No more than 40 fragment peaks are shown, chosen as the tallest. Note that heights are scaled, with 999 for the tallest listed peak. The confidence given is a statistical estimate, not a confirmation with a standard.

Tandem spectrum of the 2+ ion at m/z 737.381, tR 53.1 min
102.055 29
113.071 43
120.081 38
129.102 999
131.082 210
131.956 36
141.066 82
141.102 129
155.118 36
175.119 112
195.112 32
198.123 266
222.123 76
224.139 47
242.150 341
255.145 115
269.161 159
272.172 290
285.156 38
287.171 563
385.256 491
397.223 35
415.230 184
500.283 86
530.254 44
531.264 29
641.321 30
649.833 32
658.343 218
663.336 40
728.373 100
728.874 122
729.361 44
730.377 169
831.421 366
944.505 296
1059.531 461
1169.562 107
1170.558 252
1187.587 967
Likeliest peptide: [+57.0215]-TKQDLTTEDIPR (70%)
Observed mass: 1472.747 Da
Fragment assignments:
102.055: imm. E
131.082: a1
175.119: y1
255.145: y2-NH3
269.161: b2-H2O
272.172: y2
287.171: b2
385.256: y3
397.223: b3-H2O
415.230: b3
500.283: y4
530.254: b4
641.321: b11-H2O²⁺
649.833: y11-NH3²⁺
658.343: y11²⁺
728.373: p-H2O²⁺
728.874: p-NH3²⁺
730.377: y6
831.421: y7
944.505: y8
1059.531: y9
1170.558: y10-NH3
1187.587: y10

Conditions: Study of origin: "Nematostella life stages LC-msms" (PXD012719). Source organism: Nematostella vectensis. For digestion, trypsin was used. Run on Q Exactive, fragmented with HCD.